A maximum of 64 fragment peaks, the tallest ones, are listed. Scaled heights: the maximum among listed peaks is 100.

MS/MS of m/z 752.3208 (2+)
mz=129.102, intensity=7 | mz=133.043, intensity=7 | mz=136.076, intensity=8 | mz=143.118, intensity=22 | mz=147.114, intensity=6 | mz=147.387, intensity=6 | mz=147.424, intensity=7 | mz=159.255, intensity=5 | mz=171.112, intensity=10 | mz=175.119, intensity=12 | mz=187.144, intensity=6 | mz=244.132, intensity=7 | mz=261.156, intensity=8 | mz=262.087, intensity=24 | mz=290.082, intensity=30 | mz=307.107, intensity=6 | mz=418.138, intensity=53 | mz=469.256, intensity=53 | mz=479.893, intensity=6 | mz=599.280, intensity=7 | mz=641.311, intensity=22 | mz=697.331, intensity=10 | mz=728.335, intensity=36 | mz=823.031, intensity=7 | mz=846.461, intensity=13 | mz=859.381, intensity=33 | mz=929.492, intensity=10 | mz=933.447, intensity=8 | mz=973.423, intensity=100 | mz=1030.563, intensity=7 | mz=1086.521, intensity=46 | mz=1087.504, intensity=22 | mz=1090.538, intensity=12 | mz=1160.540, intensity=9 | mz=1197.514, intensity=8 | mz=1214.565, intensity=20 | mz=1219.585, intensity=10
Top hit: C[+57.0215]EQINMSGN[+0.9840]FFR
How sure: confident, 98%
Mods: carbamidomethylation on C1 and deamidation on N9 | Calculated mass: 1502.6282 Da | Share of listed intensity explained: 67% | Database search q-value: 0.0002 | Source protein: Large ribosomal subunit protein uL13 (LOC113507777, A0A7E5X019) | Position in protein: 40-51
Peak annotations:
mz=129.102, intensity=7, assignment=? | mz=133.043, intensity=7, assignment=a1 | mz=136.076, intensity=8, assignment=? | mz=143.118, intensity=22, assignment=? | mz=147.114, intensity=6, assignment=? | mz=147.387, intensity=6, assignment=? | mz=147.424, intensity=7, assignment=? | mz=159.255, intensity=5, assignment=? | mz=171.112, intensity=10, assignment=? | mz=175.119, intensity=12, assignment=y1 | mz=187.144, intensity=6, assignment=? | mz=244.132, intensity=7, assignment=? | mz=261.156, intensity=8, assignment=? | mz=262.087, intensity=24, assignment=a2 | mz=290.082, intensity=30, assignment=b2 | mz=307.107, intensity=6, assignment=? | mz=418.138, intensity=53, assignment=b3 | mz=469.256, intensity=53, assignment=y3 | mz=479.893, intensity=6, assignment=? | mz=599.280, intensity=7, assignment=y10-NH3++ | mz=641.311, intensity=22, assignment=y5 | mz=697.331, intensity=10, assignment=? | mz=728.335, intensity=36, assignment=y6 | mz=823.031, intensity=7, assignment=? | mz=846.461, intensity=13, assignment=? | mz=859.381, intensity=33, assignment=y7 | mz=929.492, intensity=10, assignment=? | mz=933.447, intensity=8, assignment=? | mz=973.423, intensity=100, assignment=y8 | mz=1030.563, intensity=7, assignment=? | mz=1086.521, intensity=46, assignment=y9 | mz=1087.504, intensity=22, assignment=? | mz=1090.538, intensity=12, assignment=? | mz=1160.540, intensity=9, assignment=? | mz=1197.514, intensity=8, assignment=? | mz=1214.565, intensity=20, assignment=y10 | mz=1219.585, intensity=10, assignment=?

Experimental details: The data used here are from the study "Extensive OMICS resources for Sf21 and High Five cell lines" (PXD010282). Organisms in this study: Spodoptera frugiperda and Trichoplusia ni. Experimental condition: strain: High Five; material: cells; extract: tryptic peptides, high pH reversed-phase prefractionated; method: MaxQuant Andromeda peak list, HCD FTMS. Proteins were proteolysed with trypsin. Multiply charged fragments may be listed at their singly charged m/z, since the data were charge-deconvoluted.